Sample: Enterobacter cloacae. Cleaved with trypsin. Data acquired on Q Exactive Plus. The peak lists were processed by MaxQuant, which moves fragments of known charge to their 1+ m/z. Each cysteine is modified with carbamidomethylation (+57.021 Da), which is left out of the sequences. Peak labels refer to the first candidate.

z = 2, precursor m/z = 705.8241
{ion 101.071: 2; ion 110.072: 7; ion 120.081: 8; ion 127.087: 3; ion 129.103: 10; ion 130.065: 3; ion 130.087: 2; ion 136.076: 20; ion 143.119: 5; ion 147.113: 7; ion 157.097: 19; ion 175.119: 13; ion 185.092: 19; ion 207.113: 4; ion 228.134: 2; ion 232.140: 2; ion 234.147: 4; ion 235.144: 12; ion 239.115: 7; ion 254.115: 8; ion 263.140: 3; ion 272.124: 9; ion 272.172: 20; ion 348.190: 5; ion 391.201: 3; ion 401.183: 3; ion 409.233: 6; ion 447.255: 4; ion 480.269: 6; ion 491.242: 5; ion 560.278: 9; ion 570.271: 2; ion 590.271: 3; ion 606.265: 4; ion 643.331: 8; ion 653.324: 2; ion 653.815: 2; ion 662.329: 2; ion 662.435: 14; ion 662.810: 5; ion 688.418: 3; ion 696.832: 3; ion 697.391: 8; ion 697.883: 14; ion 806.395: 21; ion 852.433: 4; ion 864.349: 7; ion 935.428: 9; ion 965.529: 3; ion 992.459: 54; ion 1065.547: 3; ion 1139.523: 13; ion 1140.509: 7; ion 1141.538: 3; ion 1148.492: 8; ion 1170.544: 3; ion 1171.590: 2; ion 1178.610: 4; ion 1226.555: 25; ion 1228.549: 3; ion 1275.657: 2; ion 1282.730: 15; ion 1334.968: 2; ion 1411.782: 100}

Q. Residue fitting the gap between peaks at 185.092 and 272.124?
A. Gap 87.032: serine (S), residue mass 87.032.

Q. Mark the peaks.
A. 175.119 is y1 +R | 272.172 is y2 +P | 409.233 is y3 +H | 480.269 is y4 +A | 643.331 is y5 +Y | 806.395 is y6 +Y | 992.459 is y8 +GE | 1139.523 is y9 +F | 570.271 is y9 2+ | 1226.555 is y10 +S | 185.092 is b2 +SP | 272.124 is b3 +S | 254.115 is b3-H2O | 401.183 is b4-H2O | 157.097 is a2 | 110.072 is imm(H) | 120.081 is imm(F) | 136.076 is imm(Y)

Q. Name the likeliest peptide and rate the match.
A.
1) SPSFGEYYAHPR	0.99

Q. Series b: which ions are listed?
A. b2 and b3.

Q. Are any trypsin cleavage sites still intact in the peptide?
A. None were missed.

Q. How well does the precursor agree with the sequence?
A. The calculated value is m/z 705.8255, and the resulting error is -2.0 ppm.